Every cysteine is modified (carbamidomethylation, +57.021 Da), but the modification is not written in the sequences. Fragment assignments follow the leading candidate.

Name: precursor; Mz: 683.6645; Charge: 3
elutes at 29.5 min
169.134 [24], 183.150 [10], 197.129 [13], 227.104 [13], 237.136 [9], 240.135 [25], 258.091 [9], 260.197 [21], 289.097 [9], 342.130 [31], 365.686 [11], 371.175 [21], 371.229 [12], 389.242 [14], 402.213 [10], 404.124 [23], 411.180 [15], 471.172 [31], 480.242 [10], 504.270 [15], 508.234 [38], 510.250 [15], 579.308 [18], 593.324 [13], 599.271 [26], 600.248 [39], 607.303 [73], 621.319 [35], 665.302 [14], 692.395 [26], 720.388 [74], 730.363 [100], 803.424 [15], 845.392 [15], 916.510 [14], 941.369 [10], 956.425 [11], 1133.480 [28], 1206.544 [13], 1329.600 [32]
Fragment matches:
260.197  y2 +KL
389.242  y3 +E
504.270  y4 +D
730.363  y6 +PE
365.686  y6^2
845.392  y7 +D
1133.480  y9 +CQ
1329.600  y11 +PV
665.302  y11^2
371.175  b3 +LPC
621.319  b5 +LH
720.388  b6 +V
916.510  b8 +PV
371.229  y3-18
956.425  y8-17
183.150  a2
593.324  a5
692.395  a6
169.134  VP-28 internal
197.129  VP internal
227.104  PE internal
237.136  HV internal
258.091  PC internal
289.097  CQ internal
342.130  DPE internal
404.124  CQD internal
411.180  CLH internal
471.172  PEDE internal
508.234  PCLH internal
510.250  CLHV internal
599.271  PEDEK internal
600.248  PVCQD internal
607.303  PCLHV internal
Putative peptide: LPCLHVPVCQDPEDEKL (confident, 98%)
Modified residues: only the fixed ones | Matched intensity: 89% | Backbone bonds with an ion: 9 of 16 | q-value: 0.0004 | Observed mass: 2047.972 Da

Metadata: This one is from Ursus arctos arctos. Proteolytic enzyme: trypsin. Fragment spectra were generated by HCD and measured on Q Exactive HF.